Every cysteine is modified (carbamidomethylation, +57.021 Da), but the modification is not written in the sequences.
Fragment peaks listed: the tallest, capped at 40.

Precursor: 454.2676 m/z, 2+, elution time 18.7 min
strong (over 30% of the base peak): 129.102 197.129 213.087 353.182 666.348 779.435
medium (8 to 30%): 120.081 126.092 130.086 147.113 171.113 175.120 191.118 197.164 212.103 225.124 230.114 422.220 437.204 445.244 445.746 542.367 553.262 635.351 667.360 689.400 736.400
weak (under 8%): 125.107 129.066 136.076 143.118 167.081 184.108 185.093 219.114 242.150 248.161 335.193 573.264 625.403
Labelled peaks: y1 147.11; y2 248.16; y3 335.19; y4 422.22; y5 553.26; y6 666.35; y7 779.44; y1-H2O 129.10; y1-NH3 130.09; internal LLMS 445.24
Proposed peptide: KLLMSSTK (prob. 99%)
Formula: C39H74N10O12S
Monoisotopic mass: 906.5208 Da
Intensity explained: 38%
Cleavages seen: 7 of 7
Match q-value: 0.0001
Source protein: Exosome complex component RRP46 (EXOSC5, Q9NQT4)
Location: 191-198
Observed mass: 906.521 Da
Stretches of unproven order: none

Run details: Biological source: Homo sapiens. Sample conditions: strain: A431; treatment: BH3-mimetic cocktail (ABT-737 plus S63845); dose: 2.5 µM ABT-737, 0.5 µM S63845. Proteolytic enzyme: trypsin. Fragmentation by HCD; spectra measured on Orbitrap Eclipse.